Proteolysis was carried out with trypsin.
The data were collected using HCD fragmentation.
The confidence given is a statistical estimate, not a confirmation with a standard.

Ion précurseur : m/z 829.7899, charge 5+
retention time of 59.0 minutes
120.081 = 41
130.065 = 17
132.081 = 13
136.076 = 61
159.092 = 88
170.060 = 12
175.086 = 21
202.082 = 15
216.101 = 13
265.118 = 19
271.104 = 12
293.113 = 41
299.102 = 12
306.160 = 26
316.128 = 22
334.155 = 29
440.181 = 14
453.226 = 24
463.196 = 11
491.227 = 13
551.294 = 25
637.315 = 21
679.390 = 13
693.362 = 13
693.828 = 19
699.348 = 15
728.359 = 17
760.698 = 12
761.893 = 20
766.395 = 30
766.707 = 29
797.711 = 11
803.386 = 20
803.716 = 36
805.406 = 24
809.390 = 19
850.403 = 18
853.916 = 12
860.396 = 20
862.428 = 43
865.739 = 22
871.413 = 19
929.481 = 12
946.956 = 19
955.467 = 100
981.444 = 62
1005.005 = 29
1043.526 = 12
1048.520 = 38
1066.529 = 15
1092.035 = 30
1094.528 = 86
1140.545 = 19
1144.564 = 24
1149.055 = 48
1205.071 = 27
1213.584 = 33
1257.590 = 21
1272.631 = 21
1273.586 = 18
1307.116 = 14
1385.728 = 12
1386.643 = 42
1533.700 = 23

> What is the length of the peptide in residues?
Its length is 33 residues.

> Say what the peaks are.
551.294 (y4) | 679.390 (y5) | 929.481 (y7) | 1043.526 (y8) | 1144.564 (y9) | 1272.631 (y10) | 1385.728 (y11) | 693.362 (y11 2+) | 761.893 (y12 2+) | 805.406 (y13 2+) | 862.428 (y14 2+) | 955.467 (y15 2+) | 637.315 (y15 3+) | 1005.005 (y16 2+) | 1048.520 (y17 2+) | 699.348 (y17 3+) | 1092.035 (y18 2+) | 728.359 (y18 3+) | 1149.055 (y19 2+) | 1213.584 (y20 2+) | 809.390 (y20 3+) | 871.413 (y21 3+) | 850.403 (b7) | 981.444 (b8) | 491.227 (b8 2+) | 1094.528 (b9) | 1257.590 (b10) | 1386.643 (b11) | 693.828 (b11 2+) | 1533.700 (b12) | 860.396 (b13 2+) | 853.916 (y14-NH3 2+) | 946.956 (y15-NH3 2+) | 1140.545 (y19-NH3 2+) | 1205.071 (y20-NH3 2+) | 1066.529 (a9) | 202.082 (internal SN) | 265.118 (internal YE-CO) | 293.113 (internal YE) | 306.160 (internal FW-CO) | 316.128 (internal WE) | 334.155 (internal FW) | 440.181 (internal YEF) | 463.196 (internal EFW) | 120.081 (Imm-F) | 136.076 (Imm-Y) | 159.092 (Imm-W)

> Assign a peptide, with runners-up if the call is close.
LSNESRYMIYEFWENSSVWNSHLQTNYSKTFQR
Conf.: 0.99

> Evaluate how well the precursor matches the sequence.
Error in ppm: -1.0 (calculated m/z 829.7907).